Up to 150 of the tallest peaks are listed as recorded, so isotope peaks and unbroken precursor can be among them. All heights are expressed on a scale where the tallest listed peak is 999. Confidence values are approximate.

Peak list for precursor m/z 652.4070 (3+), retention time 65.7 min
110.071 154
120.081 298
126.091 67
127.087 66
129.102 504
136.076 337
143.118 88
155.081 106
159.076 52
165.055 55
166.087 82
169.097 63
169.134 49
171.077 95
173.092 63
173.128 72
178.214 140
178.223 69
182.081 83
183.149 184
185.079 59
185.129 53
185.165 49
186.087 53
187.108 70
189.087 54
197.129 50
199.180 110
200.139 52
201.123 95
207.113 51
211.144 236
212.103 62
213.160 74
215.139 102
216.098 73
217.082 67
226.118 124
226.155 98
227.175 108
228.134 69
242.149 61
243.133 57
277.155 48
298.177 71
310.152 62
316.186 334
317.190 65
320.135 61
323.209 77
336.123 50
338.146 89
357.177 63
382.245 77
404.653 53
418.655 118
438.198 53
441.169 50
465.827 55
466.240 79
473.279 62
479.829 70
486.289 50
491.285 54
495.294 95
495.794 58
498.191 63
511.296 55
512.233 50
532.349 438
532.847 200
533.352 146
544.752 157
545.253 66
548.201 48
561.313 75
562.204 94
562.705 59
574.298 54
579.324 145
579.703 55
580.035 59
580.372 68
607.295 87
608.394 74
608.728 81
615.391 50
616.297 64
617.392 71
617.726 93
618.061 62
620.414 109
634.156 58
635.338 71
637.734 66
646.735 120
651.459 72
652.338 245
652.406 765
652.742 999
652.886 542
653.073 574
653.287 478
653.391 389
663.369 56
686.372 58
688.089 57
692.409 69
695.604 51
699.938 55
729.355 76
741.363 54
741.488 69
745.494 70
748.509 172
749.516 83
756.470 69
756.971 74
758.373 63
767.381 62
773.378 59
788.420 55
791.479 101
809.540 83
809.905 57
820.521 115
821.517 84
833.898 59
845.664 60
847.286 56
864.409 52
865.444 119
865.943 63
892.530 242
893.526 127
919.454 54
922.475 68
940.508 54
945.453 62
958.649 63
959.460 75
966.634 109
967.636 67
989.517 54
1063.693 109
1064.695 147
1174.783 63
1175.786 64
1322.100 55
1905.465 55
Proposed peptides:
  (ac)-ASHKLLVTPPKALLKPLS 0.99
Chemical formula: C92H159N23O23 | Calculated mass: 1954.1979 Da | Bond coverage: 11 of 17 | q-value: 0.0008 | Taxon: Homo sapiens | Observed mass: 1954.199 Da | Residues the ladder does not order: A1-H3, P10-K11, A12-L13, P16-S18
What each peak is:
* 110.071 = imm H
* 173.092 = a2
* 201.123 = y2-H2O
* 298.177 = y3-H2O
* 310.152 = a3
* 316.186 = y3
* 317.190 = y3 isotope
* 320.135 = b3-H2O
* 323.209 = internal-PPK
* 338.146 = b3
* 466.240 = b4
* 486.289 = b9-H2O^2+
* 495.294 = b9^2+
* 495.794 = b9^2+ isotope
* 532.349 = y10^2+
* 532.847 = y10^2+ isotope
* 533.352 = y10^2+ 2nd isotope
* 561.313 = b5-H2O
* 579.324 = b5
* 620.414 = internal-PPKALL
* 646.735 = precursor-NH3^3+
* 651.459 = internal-PKALLK
* 652.406 = precursor^3+
* 652.742 = precursor^3+ isotope
* 653.073 = precursor^3+ 2nd isotope
* 692.409 = b6
* 699.938 = b13^2+
* 741.488 = y7
* 745.494 = y14^2+
* 756.470 = b14^2+
* 756.971 = b14^2+ isotope
* 791.479 = b7
* 809.540 = y15^2+
* 820.521 = b15^2+
* 892.530 = b8
* 893.526 = b8 isotope
* 966.634 = y9
* 967.636 = y9 isotope
* 1063.693 = y10

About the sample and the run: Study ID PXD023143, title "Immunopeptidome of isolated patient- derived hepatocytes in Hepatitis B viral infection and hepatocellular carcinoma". Source organism: Homo sapiens. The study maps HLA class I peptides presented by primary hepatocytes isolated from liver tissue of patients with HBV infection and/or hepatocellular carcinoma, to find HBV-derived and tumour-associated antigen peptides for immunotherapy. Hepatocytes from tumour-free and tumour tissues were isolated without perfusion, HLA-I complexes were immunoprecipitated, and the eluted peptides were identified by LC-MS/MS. Conditions of this sample: extract: HLA-I bound peptides (immunoprecipitation). No protease step here; the peptides were measured undigested. The peptide ions were fragmented by HCD; the mass spectrometer was Orbitrap Fusion Lumos.